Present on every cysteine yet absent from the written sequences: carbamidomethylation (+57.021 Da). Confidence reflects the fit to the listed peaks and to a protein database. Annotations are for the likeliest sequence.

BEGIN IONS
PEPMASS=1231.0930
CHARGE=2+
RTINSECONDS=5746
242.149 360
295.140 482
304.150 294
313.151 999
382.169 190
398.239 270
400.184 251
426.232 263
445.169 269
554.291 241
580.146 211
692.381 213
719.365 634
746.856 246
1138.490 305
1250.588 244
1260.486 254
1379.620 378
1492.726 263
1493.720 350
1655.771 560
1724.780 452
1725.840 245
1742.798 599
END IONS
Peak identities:
y7: 719.365
b5: 445.169
b11: 1138.490
b13: 1379.620
b14: 1492.726
b14²⁺: 746.856
b15: 1655.771
b16: 1742.798
b16-H2O: 1724.780
int GK[+56.0262]: 242.149
int PSQ-H2O: 295.140
int PSQ: 313.151
int PSQI: 426.232
int PSQIGA: 554.291
b14 M+1: 1493.720
Shortlist:
#1 ASNGDAWVEAHGK[+56.0262]LYSPSQIGAF	tentative
Neutral mass: 2460.171 Da

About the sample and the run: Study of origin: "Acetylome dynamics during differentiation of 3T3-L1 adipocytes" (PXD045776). Sample source (organism): Mus musculus. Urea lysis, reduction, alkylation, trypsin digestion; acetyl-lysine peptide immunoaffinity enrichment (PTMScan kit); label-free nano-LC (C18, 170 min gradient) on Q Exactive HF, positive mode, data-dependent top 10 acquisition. Experimental condition: strain: 3T3-L1; material: differentiating adipocyte cells; extract: acetyl-lysine peptide immunoaffinity enrichment. The protease here was trypsin. Instrument: Q Exactive HF.